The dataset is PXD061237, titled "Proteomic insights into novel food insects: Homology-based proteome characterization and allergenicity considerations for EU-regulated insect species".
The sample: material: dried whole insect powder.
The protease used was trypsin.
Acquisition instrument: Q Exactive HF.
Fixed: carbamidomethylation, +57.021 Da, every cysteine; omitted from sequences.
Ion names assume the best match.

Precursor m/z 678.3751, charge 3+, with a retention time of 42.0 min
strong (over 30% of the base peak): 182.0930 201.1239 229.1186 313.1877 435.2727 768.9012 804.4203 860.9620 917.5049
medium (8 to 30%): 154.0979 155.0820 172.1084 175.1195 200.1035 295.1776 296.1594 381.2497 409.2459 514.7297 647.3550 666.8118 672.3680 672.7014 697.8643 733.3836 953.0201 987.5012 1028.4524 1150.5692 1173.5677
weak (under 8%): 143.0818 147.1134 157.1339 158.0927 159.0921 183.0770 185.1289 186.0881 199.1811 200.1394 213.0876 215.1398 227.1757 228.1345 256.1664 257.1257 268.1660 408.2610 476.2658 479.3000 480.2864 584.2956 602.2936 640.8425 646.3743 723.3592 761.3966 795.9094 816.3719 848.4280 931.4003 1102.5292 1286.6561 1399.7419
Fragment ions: 175.1195 y1+ | 435.2727 y3+ | 647.3550 y5+ | 917.5049 y7+ | 584.2956 y9++ | 640.8425 y10++ | 697.8643 y11++ | 733.3836 y12++ | 768.9012 y13++ | 804.4203 y14++ | 860.9620 y15++ | 953.0201 y17++ | 200.1035 b2+ | 313.1877 b3+ | 158.0927 y1-NH3+ | 987.5012 y8-NH3+ | 1150.5692 y9-NH3+ | 795.9094 y14-NH3++ | 182.0930 b2-H2O+ | 183.0770 b2-NH3+ | 295.1776 b3-H2O+ | 296.1594 b3-NH3+ | 408.2610 b4-H2O+ | 409.2459 b4-NH3+ | 479.3000 b5-H2O+ | 480.2864 b5-NH3+ | 172.1084 a2+ | 672.3680 precursor-H2O+++ | 672.7014 precursor-NH3+++ | 143.0818 internal-AA | 157.1339 internal-AL-CO | 185.1289 internal-AL | 186.0881 internal-AN | 199.1811 internal-LL-CO | 200.1394 internal-NL-CO | 201.1239 internal-DL-CO | 213.0876 internal-PD | 227.1757 internal-LL | 228.1345 internal-NL | 229.1186 internal-DL | 256.1664 internal-LAA | 257.1257 internal-AAN
Sequences that fit:
- QALLAAANLYSNRPDLFR, 0.99
Formula: C91H145N27O26
Monoisotopic mass: 2032.0854 Da
Matched intensity: 81%
Bond coverage: 13 of 17
Observed mass: 2032.103 Da
Residues the ladder does not order: Y10-S11, N12-R13, P14-D15, L16-F17